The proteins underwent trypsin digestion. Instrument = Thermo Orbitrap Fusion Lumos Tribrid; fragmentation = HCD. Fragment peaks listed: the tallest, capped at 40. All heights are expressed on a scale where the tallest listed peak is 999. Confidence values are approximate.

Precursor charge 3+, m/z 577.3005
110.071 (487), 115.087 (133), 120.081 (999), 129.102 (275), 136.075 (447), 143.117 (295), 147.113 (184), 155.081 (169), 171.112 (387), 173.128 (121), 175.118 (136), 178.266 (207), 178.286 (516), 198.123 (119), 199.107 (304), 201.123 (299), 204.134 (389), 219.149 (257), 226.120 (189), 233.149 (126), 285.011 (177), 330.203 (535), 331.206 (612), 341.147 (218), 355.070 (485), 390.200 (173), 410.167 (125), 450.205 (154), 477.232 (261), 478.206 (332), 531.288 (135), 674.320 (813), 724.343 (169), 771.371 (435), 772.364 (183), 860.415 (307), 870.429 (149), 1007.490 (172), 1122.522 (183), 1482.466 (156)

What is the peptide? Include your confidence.
IGIVPQDHVFFSGEGK, confident, 99%

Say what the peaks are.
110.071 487 immonium H
115.087 133 unknown
120.081 999 immonium F
129.102 275 y1-H2O
136.075 447 unknown
143.117 295 a2
147.113 184 y1
155.081 169 unknown
171.112 387 b2
173.128 121 unknown
175.118 136 unknown
178.266 207 unknown
178.286 516 unknown
198.123 119 internal PQ-CO
199.107 304 unknown
201.123 299 unknown
204.134 389 y2
219.149 257 unknown
226.120 189 internal PQ
233.149 126 unknown
285.011 177 unknown
330.203 535 unknown
331.206 612 unknown
341.147 218 internal PQD
355.070 485 unknown
390.200 173 y4
410.167 125 unknown
450.205 154 unknown
477.232 261 y5
478.206 332 internal PQDH
531.288 135 unknown
674.320 813 y12++
724.343 169 internal PQDHVF
771.371 435 y7
772.364 183 unknown
860.415 307 unknown
870.429 149 y8
1007.490 172 y9
1122.522 183 y10
1482.466 156 unknown

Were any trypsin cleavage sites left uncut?
None present.

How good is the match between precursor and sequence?
With a calculated m/z of 577.3018, the error comes to -2.2 ppm.

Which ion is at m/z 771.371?
m/z 771.371 corresponds to y7, i.e. the last 7 residues (FFSGEGK), charge 1+.

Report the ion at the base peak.
Ion: immonium F. m/z: 120.081. Corresponds to the immonium ion of phenylalanine.